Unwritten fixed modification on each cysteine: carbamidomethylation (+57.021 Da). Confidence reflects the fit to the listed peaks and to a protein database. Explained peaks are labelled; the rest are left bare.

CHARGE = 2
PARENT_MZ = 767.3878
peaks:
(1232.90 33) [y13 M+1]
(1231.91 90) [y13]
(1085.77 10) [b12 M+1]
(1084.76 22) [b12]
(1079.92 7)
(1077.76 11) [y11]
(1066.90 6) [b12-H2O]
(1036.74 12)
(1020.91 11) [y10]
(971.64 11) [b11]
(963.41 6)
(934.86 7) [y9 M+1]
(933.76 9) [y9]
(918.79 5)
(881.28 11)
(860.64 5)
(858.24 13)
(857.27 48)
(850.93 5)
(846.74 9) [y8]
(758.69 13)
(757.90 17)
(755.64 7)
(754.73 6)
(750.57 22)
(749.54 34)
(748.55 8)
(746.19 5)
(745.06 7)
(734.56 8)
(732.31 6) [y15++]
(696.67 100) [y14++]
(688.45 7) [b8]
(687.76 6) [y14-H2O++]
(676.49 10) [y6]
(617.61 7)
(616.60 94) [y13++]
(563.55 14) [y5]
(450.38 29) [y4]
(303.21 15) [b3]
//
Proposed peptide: AACPGGSSGLLISTSR - 99%
Mods: only the fixed ones | Molecular formula: C62H108N20O23S | Share of listed intensity explained: 67% | Stretches of unproven order: P4-G5, G9-L10, S13-R16

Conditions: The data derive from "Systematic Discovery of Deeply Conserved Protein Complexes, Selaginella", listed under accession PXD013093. The sample was obtained from Selaginella moellendorffii. Experimental condition: run type: fraction series; material: green tissue; extract: native protein extract, size exclusion chromatography; fraction: SEC fraction 30. Proteolytic enzyme: trypsin. Mass spectrometer used: Orbitrap Fusion Lumos. Fragment m/z values are accurate only to about 0.5.